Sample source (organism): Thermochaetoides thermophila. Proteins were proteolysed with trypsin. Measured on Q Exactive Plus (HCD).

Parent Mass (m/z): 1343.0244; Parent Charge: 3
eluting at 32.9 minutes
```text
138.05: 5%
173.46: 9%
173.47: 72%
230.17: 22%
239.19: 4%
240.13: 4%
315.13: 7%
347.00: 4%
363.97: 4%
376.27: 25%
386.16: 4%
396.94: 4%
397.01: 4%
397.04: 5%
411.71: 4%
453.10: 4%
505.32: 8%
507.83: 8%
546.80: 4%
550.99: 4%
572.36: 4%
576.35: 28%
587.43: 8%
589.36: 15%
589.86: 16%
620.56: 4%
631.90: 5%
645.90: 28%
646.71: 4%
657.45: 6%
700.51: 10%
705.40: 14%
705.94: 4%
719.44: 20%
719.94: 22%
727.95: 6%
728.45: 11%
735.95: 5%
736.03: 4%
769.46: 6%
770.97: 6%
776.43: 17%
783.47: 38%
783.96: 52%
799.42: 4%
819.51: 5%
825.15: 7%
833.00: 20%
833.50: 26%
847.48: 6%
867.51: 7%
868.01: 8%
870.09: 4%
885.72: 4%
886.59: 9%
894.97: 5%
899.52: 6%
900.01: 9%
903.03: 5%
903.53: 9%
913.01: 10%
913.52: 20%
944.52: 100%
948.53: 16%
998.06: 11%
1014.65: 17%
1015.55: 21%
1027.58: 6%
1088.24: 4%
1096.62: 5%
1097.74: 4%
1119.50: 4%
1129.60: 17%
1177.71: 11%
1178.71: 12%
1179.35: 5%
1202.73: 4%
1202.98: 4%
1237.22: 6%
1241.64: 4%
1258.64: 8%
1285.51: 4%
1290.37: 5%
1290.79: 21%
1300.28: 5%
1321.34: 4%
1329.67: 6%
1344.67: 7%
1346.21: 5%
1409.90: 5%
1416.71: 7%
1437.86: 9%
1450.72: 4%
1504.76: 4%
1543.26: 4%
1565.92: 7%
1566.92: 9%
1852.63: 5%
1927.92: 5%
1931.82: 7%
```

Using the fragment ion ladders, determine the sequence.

Charge 3+ and m/z 1343.0244 put the neutral mass of the precursor at 4026.051 Da.

Reading the y ions from the C-terminus, with water plus a proton (19.018) as the start:
y1 376.27: +357.25 = K(+229.16)
y2 505.32: +129.05 = E
y3 576.35: +71.03 = A
y4 705.40: +129.05 = E
y5 776.43: +71.03 = A
y6 847.48: +71.05 = A
y7 944.52: +97.04 = P
y8 1015.55: +71.03 = A
y9 1129.60: +114.05 = N
y10 1258.64: +129.04 = E
y11 1329.67: +71.03 = A
y12 1416.71: +87.04 = S
Last y ion to whole peptide (MH+): 2610.35 = a stretch that the mass alone does not identify

In the b series, reading runs from the N-terminus and begins at a proton (1.007):
b1 587.43: +586.42 = K(+229.16) with the terminal +229.16
b2 700.51: +113.08 = L/I
b3 886.59: +186.08 = W
b4 1014.65: +128.06 = Q
b5 1177.71: +163.06 = Y
b6 1290.79: +113.08 = L/I
b7 1437.86: +147.07 = F
b8 1565.92: +128.06 = Q

Between the cleavages of b 1565.92 and y 1416.71, by the precursor mass: 1045.44 = a stretch that the mass alone does not identify

That gives (tmt)-K(tmt)LWQYLFQ<gap 1045.44>SAENAPAAEAEK(tmt); these steps do not settle the rest. Mass does not tell L from I, so L stands for either.

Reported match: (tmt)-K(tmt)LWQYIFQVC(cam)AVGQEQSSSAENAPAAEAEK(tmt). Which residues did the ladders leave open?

Gap 1045.44 -> VC(cam)AVGQEQSS (1045.450)
Total: 4026.077 Da calculated, 4026.051 Da from the precursor.

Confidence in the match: near certain
What each peak is: 376.27: y1+; 505.32: y2+; 576.35: y3+; 705.40: y4+; 776.43: y5+; 847.48: y6+; 944.52: y7+; 1015.55: y8+; 1129.60: y9+; 1258.64: y10+; 1329.67: y11+; 1416.71: y12+; 587.43: b1+; 700.51: b2+; 886.59: b3+; 1014.65: b4+; 507.83: b4++; 1177.71: b5+; 589.36: b5++; 1290.79: b6+; 645.90: b6++; 1437.86: b7+; 719.44: b7++; 1565.92: b8+; 783.47: b8++; 833.00: b9++; 913.01: b10++; 948.53: b11++; 998.06: b12++; 240.13: internal-APA; 315.13: internal-GQE; 386.16: internal-QEQ; 230.17: intact tag; 589.86: b5++ 13C; 719.94: b7++ 13C; 783.96: b8++ 13C; 833.50: b9++ 13C; 913.52: b10++ 13C; 1178.71: b5+ 13C; 1566.92: b8+ 13C